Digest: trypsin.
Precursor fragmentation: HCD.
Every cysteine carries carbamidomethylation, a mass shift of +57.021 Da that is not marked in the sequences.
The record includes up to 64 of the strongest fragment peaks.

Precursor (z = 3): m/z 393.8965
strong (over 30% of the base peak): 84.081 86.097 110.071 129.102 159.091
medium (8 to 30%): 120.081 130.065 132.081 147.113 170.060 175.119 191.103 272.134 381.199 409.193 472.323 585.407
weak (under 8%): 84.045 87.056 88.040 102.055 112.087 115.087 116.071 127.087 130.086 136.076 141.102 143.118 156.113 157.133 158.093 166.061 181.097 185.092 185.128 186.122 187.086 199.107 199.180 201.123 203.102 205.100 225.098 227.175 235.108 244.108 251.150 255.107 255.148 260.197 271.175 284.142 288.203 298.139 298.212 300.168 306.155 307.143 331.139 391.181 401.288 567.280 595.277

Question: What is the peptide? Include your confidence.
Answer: RDHWLALIR (99%)

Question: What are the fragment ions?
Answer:
imm. L/I 86.097
imm. W 159.091
imm. H 110.071
b3+ 409.193
y1+ 175.119
b2+ 272.134
y4+ 472.323
y5+ 585.407
a3+ 381.199
y2-NH3+ 271.175
LA internal 185.128
LI-CO internal 199.180
b4++ 298.139
y3+ 401.288
imm. R-NH3 112.087
y1-NH3+ 158.093
LA-CO internal 157.133
imm. D 88.040
y2+ 288.203
b3-H2O+ 391.181
b4+ 595.277
a4+ 567.280
b3++ 205.100
WL internal 300.168
b2-NH3+ 255.107
LAL internal 298.212
LI internal 227.175